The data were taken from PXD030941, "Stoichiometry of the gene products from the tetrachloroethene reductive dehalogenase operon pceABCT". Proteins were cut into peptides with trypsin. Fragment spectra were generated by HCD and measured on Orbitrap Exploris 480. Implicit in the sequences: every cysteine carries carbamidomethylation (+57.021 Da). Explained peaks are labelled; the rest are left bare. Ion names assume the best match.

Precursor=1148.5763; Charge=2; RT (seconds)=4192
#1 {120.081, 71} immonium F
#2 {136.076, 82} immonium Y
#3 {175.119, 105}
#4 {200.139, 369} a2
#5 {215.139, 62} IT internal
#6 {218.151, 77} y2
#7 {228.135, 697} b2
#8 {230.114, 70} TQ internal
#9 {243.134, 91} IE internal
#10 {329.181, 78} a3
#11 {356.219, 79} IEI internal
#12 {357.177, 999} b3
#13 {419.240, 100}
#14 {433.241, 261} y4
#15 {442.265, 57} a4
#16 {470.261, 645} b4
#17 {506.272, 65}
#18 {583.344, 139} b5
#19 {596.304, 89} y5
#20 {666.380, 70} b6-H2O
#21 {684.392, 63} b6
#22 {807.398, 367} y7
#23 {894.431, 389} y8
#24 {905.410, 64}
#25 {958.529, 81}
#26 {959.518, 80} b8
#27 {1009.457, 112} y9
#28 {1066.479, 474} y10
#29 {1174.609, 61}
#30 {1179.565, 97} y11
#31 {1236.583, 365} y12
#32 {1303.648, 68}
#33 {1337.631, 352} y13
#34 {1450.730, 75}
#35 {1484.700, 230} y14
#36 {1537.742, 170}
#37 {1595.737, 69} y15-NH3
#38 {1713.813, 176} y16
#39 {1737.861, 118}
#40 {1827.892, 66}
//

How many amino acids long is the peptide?
21 residues long.

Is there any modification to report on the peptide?
No, none to report.

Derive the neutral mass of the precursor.
Applying (m/z − 1.00728) × 2 yields 2295.138 Da.

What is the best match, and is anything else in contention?
NIEIITQFTGLGDSPNYSQAK 0.99

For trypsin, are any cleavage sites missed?
Missed cleavages: none.

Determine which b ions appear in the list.
b2, b3, b4, b5, b6 and b8.